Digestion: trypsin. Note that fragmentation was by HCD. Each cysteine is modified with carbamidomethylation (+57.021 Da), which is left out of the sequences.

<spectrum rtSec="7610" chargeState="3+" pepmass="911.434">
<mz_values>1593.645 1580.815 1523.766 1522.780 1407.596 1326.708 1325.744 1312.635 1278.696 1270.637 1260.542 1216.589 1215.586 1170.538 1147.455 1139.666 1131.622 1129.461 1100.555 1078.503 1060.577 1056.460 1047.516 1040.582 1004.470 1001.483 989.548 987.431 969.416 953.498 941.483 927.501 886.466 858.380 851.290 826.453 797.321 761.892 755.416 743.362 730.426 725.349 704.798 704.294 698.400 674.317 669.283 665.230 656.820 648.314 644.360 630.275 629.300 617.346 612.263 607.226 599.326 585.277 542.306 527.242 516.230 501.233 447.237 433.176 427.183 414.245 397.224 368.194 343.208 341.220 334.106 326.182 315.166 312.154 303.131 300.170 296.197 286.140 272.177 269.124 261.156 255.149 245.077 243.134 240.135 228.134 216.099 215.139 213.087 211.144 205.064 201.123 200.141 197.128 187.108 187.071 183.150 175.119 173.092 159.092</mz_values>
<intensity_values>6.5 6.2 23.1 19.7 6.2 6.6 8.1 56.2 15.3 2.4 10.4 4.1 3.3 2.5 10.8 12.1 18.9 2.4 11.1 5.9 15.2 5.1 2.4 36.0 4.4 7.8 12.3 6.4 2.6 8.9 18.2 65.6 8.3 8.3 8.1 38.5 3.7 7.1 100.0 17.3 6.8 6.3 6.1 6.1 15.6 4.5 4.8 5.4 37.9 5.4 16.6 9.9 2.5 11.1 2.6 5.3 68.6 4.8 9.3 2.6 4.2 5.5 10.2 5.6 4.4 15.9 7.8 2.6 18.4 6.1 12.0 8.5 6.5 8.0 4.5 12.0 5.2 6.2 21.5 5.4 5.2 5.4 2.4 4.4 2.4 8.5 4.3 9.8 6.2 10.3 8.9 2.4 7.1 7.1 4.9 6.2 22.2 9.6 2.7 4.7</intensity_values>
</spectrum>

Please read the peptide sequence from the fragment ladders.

The precursor at m/z 911.434 with charge 3+ has a neutral mass of 2731.280 Da.

y series from the C-terminal end, starting value H2O + H+ (19.018):
y1 175.119: +156.101 = R
y3 343.208: +168.089 = a gap (could be A + P, in either order)
y4 414.245: +71.037 = A
y5 542.306: +128.061 = Q
y6 599.326: +57.020 = G
y7 698.400: +99.074 = V
y8 755.416: +57.016 = G
y9 826.453: +71.037 = A
y10 927.501: +101.048 = T
y11 1040.582: +113.081 = L/I
y12 1139.666: +99.084 = V
y? 1325.744: +186.078 = a gap (could be W, or A + D, or E + G, in either order)
From the last y ion to the intact peptide (MH+): 1406.54 = an open gap

In the b series, reading runs from the N-terminus and begins at a proton (1.007):
b? 228.134: +227.127 = a gap (could be A + R, or L/I + N, or Q + V, in either order)
b? 315.166: +87.032 = S
b? 501.233: +186.067 = a gap (could be W, or A + D, or E + G, in either order)
b? 630.275: +129.042 = E
b? 743.362: +113.087 = L/I
b? 858.380: +115.018 = D
b? 987.431: +129.051 = E
b? 1147.455: +160.024 = C(+57.02)
b? 1260.542: +113.087 = L/I
b? 1407.596: +147.054 = M(+15.99)
b? 1593.645: +186.049 = a gap (could be A + D, or E + G, in either order)

Together the steps give <gap 227.127>S<gap 186.067>ELDECLM[Oxidation]<gap 186.049>VLTAGVGQA<gap 168.089>R, with each open stretch written as its mass. Any L could be I.

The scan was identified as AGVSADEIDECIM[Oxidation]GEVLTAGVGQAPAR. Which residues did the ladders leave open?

AGV weighs 227.127, for the gap of 227.127.
AD weighs 186.064, for the gap of 186.067.
GE weighs 186.064, for the gap of 186.049.
PA weighs 168.090, for the gap of 168.089.
Peptide mass: 2731.279 Da (calculated).

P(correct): 99%
Assigned peaks:
* 173.09 = int. TA
* 175.12 = y1
* 187.07 = int. AD
* 187.11 = int. VS
* 197.13 = int. LT-H2O
* 200.14 = a3
* 205.06 = int. M[Oxidation]G
* 215.14 = int. LT
* 228.13 = b3
* 240.14 = int. APA
* 243.13 = int. EI
* 245.08 = int. DE
* 286.14 = int. GEV
* 300.17 = y6++
* 315.17 = b4
* 326.18 = y3-NH3
* 334.11 = int. M[Oxidation]GE
* 343.21 = y3
* 368.19 = b5-H2O
* 397.22 = y4-NH3
* 414.25 = y4
* 433.18 = int. M[Oxidation]GEV
* 501.23 = b6
* 542.31 = y5
* 599.33 = y6
* 612.26 = b7-H2O
* 630.28 = b7
* 698.40 = y7
* 725.35 = b8-H2O
* 743.36 = b8
* 755.42 = y8
* 826.45 = y9
* 858.38 = b9
* 927.50 = y10
* 969.42 = b10-H2O
* 987.43 = b10
* 1040.58 = y11
* 1129.46 = b11-H2O
* 1139.67 = y12
* 1147.46 = b11
* 1260.54 = b12
* 1325.74 = y14
* 1407.60 = b13
* 1593.65 = b15
Probably mixed in: WIPIPDVDNQPAMGLR, 2+, precursor 911.47. Ions: y6 644.36, y9 1001.48, y10 1100.56, y11 1215.59, y12 1312.64, y14 1522.78